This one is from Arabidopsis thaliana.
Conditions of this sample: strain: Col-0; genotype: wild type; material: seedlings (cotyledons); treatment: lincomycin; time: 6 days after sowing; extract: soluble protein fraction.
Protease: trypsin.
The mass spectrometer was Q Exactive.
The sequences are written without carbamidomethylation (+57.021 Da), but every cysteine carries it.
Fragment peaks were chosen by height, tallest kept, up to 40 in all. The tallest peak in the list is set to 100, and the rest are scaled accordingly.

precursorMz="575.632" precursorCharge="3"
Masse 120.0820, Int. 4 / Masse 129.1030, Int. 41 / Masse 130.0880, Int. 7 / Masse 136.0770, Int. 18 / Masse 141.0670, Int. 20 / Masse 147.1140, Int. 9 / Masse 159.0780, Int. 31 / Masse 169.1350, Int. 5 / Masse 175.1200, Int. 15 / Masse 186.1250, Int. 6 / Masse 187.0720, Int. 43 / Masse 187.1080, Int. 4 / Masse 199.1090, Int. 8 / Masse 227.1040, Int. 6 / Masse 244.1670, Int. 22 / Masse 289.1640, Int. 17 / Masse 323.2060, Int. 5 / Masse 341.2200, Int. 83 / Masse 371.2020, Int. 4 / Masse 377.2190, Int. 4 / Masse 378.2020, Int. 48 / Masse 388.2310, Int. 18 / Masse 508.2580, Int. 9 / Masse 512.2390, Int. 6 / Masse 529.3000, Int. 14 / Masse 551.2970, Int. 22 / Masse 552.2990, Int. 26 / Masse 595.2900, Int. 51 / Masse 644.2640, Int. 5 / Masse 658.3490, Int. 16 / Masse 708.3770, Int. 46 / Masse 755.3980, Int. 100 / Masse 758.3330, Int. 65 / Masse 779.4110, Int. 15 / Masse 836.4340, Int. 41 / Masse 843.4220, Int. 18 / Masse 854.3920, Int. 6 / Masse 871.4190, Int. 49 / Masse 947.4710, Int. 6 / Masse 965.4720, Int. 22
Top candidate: KVANDDDIVPESTPPK
How sure: confident, 99%
Modified residues: none
Chemical formula: C74H121N19O28
Share of listed intensity explained: 53%
Neutral mass: 1723.874 Da
Order not shown by the fragments: K1-D7, S12-T13
Labelled peaks:
  147.1140 y1 +K
  244.1670 y2 +P
  341.2200 y3 +P
  529.3000 y5 +ST
  658.3490 y6 +E
  755.3980 y7 +P
  378.2020 y7++
  758.3330 b7
  871.4190 b8 +I
  129.1030 y1-H2O
  130.0880 y1-NH3
  854.3920 b8-NH3
  843.4220 a8
  199.1090 int TP
  227.1040 int PE
  512.2390 int PESTP